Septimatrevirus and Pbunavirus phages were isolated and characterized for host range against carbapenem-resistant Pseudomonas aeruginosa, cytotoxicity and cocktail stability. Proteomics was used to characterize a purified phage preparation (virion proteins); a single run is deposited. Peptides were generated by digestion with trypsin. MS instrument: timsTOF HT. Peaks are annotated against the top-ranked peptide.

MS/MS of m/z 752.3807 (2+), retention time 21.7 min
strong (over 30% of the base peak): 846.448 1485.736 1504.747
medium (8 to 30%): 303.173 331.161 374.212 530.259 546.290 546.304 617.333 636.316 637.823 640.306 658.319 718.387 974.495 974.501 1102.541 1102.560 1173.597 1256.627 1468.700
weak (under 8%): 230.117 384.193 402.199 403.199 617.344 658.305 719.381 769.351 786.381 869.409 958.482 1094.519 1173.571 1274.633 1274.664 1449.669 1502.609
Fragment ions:
b2 230.117
y2 303.173
b3 331.161
y3 374.212
b4-H2O 384.193
b4 402.199
b5 530.259
y5 546.304
y6 617.333
y12++ 637.823
b6-H2O 640.306
b6 658.319
y7 718.387
b7-NH3 769.351
b7 786.381
y8 846.448
b8-H2O 869.409
y9 974.501
y10 1102.560
y11 1173.597
y12-H2O 1256.627
y12 1274.633
Candidate: TQTAQQQTATAAQR (99%)
Calculated monoisotopic mass: 1502.7437 Da | Mass error: +2.1 ppm | Bond coverage: 10 of 13 | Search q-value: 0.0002 | Order not fixed by the main ion series: T1-Q2, T10-A11, Q13-R14